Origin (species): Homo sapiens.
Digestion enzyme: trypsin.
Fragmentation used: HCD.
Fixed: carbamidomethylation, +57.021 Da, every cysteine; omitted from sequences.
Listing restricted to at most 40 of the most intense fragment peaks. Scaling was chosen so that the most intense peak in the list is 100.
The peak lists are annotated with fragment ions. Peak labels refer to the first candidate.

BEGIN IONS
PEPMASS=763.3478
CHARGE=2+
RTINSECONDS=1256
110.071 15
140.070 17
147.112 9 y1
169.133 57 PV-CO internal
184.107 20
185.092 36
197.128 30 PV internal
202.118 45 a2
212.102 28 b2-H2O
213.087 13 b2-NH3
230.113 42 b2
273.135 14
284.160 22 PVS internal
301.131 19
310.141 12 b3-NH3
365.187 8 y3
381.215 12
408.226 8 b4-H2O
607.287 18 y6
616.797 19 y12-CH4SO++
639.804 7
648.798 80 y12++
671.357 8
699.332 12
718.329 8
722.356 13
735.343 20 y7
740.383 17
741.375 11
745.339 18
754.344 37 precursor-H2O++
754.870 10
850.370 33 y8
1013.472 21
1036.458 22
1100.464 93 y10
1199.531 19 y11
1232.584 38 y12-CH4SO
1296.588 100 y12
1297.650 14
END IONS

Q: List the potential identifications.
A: QTPVSYDQGANM(+15.99)AK
Estimated probability: 99%
Runners-up: none found

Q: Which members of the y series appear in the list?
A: y1, y3, y6, y7, y8, y10, y11 and y12.

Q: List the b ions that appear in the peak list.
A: b2.

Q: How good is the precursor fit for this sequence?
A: Calc. m/z 763.3512, error -4.5 ppm.

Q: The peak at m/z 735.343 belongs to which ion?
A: The peak at m/z 735.343 comes from y7, that is, the last 7 residues (QGANMAK), charge 1+.